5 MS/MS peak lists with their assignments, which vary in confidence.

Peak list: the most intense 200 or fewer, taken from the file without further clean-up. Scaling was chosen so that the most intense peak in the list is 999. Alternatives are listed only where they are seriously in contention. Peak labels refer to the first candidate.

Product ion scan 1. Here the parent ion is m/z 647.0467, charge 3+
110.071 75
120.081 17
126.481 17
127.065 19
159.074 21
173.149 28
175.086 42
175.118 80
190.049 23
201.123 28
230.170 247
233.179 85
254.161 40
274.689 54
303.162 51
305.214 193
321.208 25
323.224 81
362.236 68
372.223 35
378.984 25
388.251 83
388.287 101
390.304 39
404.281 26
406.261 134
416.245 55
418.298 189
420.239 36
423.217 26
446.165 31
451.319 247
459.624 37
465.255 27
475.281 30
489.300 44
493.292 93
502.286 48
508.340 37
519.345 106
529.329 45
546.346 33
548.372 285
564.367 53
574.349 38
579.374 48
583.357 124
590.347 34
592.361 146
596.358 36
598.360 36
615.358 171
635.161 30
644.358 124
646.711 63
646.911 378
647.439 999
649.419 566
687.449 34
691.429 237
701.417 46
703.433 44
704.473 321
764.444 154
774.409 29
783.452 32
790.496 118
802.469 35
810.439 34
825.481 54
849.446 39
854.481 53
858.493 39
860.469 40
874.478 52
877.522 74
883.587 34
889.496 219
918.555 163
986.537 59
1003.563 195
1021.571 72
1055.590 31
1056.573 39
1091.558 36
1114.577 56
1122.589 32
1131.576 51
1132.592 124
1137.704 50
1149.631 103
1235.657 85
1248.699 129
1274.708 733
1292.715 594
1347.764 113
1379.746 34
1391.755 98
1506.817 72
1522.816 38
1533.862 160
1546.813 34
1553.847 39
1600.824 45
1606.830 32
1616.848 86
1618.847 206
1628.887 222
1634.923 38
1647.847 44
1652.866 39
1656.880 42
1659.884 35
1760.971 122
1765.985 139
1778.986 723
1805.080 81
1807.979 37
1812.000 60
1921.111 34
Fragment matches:
m/z 451.319: y1+
m/z 548.372: y2+
m/z 274.689: y2++
m/z 704.473: y3+
m/z 1021.571: y5+
m/z 1149.631: y6+
m/z 1248.699: y7+
m/z 1347.764: y8+
m/z 1533.862: y10+
m/z 406.261: b1+
m/z 493.292: b2+
m/z 592.361: b3+
m/z 691.429: b4+
m/z 790.496: b5+
m/z 918.555: b6+
m/z 1235.657: b8+
m/z 1391.755: b9+
m/z 687.449: y3-NH3+
m/z 802.469: y4-NH3+
m/z 1003.563: y5-H2O+
m/z 502.286: y5-H2O++
m/z 475.281: b2-H2O+
m/z 574.349: b3-H2O+
m/z 564.367: a3+
m/z 446.165: int. QW(ox)D
m/z 305.214: intact tag
Likeliest peptide: (tmtpro)-TSVVVQW(ox)DRPK(tmtpro)
Confidence: 75%
Competing matches: none

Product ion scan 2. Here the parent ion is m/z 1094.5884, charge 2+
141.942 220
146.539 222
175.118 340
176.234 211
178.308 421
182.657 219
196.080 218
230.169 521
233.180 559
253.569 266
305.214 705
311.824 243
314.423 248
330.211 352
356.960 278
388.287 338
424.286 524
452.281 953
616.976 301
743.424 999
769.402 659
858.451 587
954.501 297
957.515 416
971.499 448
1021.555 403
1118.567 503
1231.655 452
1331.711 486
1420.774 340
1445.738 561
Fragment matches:
m/z 743.424: y3+
m/z 858.451: y4+
m/z 957.515: y5+
m/z 452.281: b1+
m/z 769.402: b4+
m/z 971.499: b6+
m/z 1118.567: b7+
m/z 1231.655: b8+
m/z 1445.738: b10+
m/z 424.286: a1+
m/z 305.214: intact tag
Likeliest peptide: (tmtpro)-FSTETTFLVDK(tmtpro)YE
Confidence: 99%
Competing matches: none
Calculated mass: 2187.1596 Da | Organism: Mus musculus | Specificity: one end was not made by the enzyme

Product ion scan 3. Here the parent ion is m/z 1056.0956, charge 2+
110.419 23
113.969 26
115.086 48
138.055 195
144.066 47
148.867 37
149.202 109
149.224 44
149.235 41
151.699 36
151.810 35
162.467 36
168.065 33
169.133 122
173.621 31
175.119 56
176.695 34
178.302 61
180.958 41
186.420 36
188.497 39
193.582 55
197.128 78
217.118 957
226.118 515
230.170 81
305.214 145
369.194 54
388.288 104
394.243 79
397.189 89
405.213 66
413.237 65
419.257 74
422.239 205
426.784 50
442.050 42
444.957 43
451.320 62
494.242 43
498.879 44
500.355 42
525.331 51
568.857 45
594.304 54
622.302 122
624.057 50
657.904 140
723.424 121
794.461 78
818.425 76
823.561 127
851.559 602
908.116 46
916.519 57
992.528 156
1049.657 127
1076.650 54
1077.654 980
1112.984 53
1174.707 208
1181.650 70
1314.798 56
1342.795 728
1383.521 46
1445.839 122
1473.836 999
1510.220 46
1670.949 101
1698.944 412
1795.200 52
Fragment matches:
m/z 217.118: y2+
m/z 413.237: y4+
m/z 419.257: b2+
m/z 851.559: b3+
m/z 1077.654: b5+
m/z 1174.707: b6+
m/z 1342.795: b8+
m/z 1473.836: b9+
m/z 1698.944: b11+
m/z 823.561: a3+
m/z 1049.657: a5+
m/z 1314.798: a8+
m/z 1445.839: a9+
m/z 1670.949: a11+
m/z 169.133: int. PV-CO
m/z 197.128: int. PV
m/z 226.118: int. PQ
m/z 397.189: int. PPAM
m/z 422.239: int. PQPV
m/z 494.242: int. PPAMP
m/z 622.302: int. PPAMPQ
m/z 305.214: intact tag
Likeliest peptide: (tmtpro)-GGK(tmtpro)PEPPAMPQPVPT
Confidence: 99%
Competing matches: none
Calculated mass: 2110.1742 Da | Organism: Mus musculus | Specificity: one end was not made by the enzyme

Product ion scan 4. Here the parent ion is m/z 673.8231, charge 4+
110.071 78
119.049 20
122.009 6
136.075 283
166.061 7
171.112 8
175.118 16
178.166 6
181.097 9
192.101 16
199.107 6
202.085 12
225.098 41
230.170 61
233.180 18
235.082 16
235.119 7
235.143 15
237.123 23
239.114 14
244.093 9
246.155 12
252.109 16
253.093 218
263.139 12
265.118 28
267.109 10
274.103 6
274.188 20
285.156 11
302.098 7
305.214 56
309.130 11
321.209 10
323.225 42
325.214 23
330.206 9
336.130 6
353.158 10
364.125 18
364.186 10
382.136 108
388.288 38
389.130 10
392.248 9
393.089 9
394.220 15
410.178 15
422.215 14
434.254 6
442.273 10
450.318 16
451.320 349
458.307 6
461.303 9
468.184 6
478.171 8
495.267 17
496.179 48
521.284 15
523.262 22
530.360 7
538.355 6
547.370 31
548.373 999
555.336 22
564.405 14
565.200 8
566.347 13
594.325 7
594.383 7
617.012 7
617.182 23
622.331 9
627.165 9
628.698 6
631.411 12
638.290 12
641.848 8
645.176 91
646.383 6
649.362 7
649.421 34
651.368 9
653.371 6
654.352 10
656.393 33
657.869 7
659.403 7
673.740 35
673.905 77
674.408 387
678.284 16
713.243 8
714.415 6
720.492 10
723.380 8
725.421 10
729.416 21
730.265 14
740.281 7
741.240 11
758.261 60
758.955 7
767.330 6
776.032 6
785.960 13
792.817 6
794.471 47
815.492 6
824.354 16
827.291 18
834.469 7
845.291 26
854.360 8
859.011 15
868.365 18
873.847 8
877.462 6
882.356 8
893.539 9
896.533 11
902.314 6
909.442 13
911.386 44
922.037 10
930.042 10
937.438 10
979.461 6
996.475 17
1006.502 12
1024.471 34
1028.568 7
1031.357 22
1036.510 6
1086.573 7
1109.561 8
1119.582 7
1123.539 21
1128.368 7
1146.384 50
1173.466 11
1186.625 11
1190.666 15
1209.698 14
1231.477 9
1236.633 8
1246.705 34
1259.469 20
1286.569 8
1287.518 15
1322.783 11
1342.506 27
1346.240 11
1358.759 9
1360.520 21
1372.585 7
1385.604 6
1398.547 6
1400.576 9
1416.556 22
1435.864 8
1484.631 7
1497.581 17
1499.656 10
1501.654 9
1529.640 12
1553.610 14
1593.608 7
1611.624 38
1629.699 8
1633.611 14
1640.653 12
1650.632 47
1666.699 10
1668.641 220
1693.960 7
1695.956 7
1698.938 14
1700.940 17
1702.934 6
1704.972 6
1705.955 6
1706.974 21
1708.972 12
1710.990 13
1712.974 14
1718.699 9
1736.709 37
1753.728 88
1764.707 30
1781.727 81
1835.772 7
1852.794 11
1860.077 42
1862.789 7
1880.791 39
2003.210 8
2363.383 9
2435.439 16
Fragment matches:
m/z 451.320: y1+
m/z 548.373: y2+
m/z 649.421: y3+
m/z 325.214: y3++
m/z 253.093: b2+
m/z 382.136: b3+
m/z 496.179: b4+
m/z 645.176: b5+
m/z 758.261: b6+
m/z 845.291: b7+
m/z 902.314: b8+
m/z 1031.357: b9+
m/z 1146.384: b10+
m/z 1259.469: b11+
m/z 1360.520: b12+
m/z 1497.581: b13+
m/z 1611.624: b14+
m/z 1668.641: b15+
m/z 1781.727: b16+
m/z 1880.791: b17+
m/z 530.360: y2-H2O+
m/z 631.411: y3-H2O+
m/z 794.471: y4-H2O+
m/z 893.539: y5-H2O+
m/z 235.082: b2-H2O+
m/z 364.125: b3-H2O+
m/z 478.171: b4-H2O+
m/z 627.165: b5-H2O+
m/z 741.240: b6-NH3+
m/z 1128.368: b10-H2O+
m/z 1342.506: b12-H2O+
m/z 740.281: b13-H2O++
m/z 1593.608: b14-H2O+
m/z 1650.632: b15-H2O+
m/z 1764.707: b16-NH3+
m/z 882.356: b16-H2O++
m/z 1862.789: b17-H2O+
m/z 225.098: a2+
m/z 468.184: a4+
m/z 617.182: a5+
m/z 730.265: a6+
m/z 1231.477: a11+
m/z 1640.653: a15+
m/z 1753.728: a16+
m/z 1852.794: a17+
m/z 171.112: int. GI
m/z 181.097: int. TP-H2O
m/z 199.107: int. TP
m/z 235.143: int. VY-CO
m/z 237.123: int. YT-CO
m/z 239.114: int. TH
m/z 244.093: int. EN
m/z 252.109: int. HN
m/z 263.139: int. VY
m/z 265.118: int. YT
m/z 267.109: int. HE
m/z 274.103: int. SGE
m/z 285.156: int. NGI
m/z 302.098: int. GED
m/z 309.130: int. HNG
m/z 353.158: int. THN
m/z 364.186: int. VYT
m/z 389.130: int. SGED
m/z 393.089: int. ENC[+45.9877]
m/z 410.178: int. THNG
m/z 422.215: int. HNGI
m/z 110.071: Imm-H
m/z 136.075: Imm-Y
m/z 305.214: intact tag
Likeliest peptide: DHENC[+45.9877]ISGEDITHNGIVYTPK[+304.2071]
Confidence: 90%
Competing matches: none
Organism: Mus musculus

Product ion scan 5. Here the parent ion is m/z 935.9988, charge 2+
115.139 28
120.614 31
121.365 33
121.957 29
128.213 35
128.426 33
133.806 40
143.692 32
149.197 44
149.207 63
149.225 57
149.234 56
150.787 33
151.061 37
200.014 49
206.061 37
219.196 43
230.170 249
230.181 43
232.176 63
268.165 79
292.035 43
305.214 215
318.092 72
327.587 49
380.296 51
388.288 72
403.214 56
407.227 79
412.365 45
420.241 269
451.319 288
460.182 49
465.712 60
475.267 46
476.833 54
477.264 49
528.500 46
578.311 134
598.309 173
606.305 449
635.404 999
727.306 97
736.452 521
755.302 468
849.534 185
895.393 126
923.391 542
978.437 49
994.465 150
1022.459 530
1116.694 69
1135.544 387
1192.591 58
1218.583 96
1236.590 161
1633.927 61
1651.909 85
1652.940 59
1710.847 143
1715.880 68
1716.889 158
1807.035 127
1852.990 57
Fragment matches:
m/z 451.319: y1+
m/z 635.404: y3+
m/z 736.452: y4+
m/z 849.534: y5+
m/z 1116.694: y8+
m/z 420.241: b1+
m/z 477.264: b2+
m/z 606.305: b3+
m/z 755.302: b4+
m/z 923.391: b6+
m/z 1022.459: b7+
m/z 1135.544: b8+
m/z 1236.590: b9+
m/z 1218.583: b9-H2O+
m/z 578.311: a3+
m/z 727.306: a4+
m/z 895.393: a6+
m/z 994.465: a7+
m/z 268.165: int. PAV
m/z 318.092: int. C[+45.9877]PA
m/z 305.214: intact tag
Likeliest peptide: [+304.2071]-DGEC[+45.9877]PAVITPSK[+304.2071]
Confidence: 90%
Competing matches: none
Organism: Mus musculus

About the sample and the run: The sample was obtained from Mus musculus. Digested with trypsin. Tandem mass spectra were obtained on Orbitrap Fusion Lumos.